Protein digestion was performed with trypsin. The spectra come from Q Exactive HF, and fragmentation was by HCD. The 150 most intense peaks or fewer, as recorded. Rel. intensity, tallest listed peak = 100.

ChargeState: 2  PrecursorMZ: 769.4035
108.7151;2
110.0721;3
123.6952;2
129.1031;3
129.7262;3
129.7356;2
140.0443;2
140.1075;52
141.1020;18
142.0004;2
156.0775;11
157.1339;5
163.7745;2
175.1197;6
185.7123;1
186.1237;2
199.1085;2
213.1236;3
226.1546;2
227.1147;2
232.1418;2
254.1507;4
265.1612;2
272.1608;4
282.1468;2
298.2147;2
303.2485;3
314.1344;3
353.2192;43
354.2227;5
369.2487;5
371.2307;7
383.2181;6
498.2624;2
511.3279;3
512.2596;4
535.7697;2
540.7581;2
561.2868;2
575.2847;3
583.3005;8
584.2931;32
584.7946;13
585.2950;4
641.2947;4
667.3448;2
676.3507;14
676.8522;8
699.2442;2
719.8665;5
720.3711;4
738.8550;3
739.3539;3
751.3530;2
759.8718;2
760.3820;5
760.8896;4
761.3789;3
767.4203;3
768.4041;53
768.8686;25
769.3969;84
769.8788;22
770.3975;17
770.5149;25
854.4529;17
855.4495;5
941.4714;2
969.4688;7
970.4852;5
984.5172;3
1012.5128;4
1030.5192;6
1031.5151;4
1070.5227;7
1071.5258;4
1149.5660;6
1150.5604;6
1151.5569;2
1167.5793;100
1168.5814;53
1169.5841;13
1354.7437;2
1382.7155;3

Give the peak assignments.
156.0775 (y1 +H), 227.1147 (y2 +A), 383.2181 (y3 +R), 512.2596 (y4 +E), 583.3005 (y5 +A), 767.4203 (y6 +K[Propionyl]), 854.4529 (y7 +S), 969.4688 (y8 +D), 1070.5227 (y9 +T), 535.7697 (y9 2+), 1167.5793 (y10 +P), 584.2931 (y10 2+), 676.3507 (y11 2+ +K[Propionyl]), 719.8665 (y12 2+ +S), 371.2307 (b3 +VSK[Propionyl]), 1382.7155 (b12), 1149.5660 (y10-H2O), 575.2847 (y10-H2O 2+), 667.3448 (y11-H2O 2+), 353.2192 (b3-H2O), 1354.7437 (a12), 199.1085 (int(PT)), 254.1507 (int(SK[Propionyl]-H2O)), 272.1608 (int(SK[Propionyl])), 314.1344 (int(PTD)), 110.0721 (imm. H), 354.2227 (b3-H2O isotope), 584.7946 (y10 2+ isotope), 585.2950 (y10 2+ 2nd isotope), 676.8522 (y11 2+ isotope), 720.3711 (y12 2+ isotope), 855.4495 (y7 isotope), 1071.5258 (y9 isotope), 1150.5604 (y10-H2O isotope), 1151.5569 (y10-H2O 2nd isotope), 1168.5814 (y10 isotope), 1169.5841 (y10 2nd isotope)

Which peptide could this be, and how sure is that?
VSK[Propionyl]PTDSK[Propionyl]AERAH
Confidence: high, 90%

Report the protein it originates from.
Aspartate--tRNA ligase, mitochondrial (DARS2, Q6PI48), residues 633 to 645.

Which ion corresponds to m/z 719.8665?
The ion at m/z 719.8665 is y12 2+, corresponding to the last 12 residues (SKPTDSKAERAH), charge 2+.

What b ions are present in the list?
b3 and b12.

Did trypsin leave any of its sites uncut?
1; cleavage was missed after R11.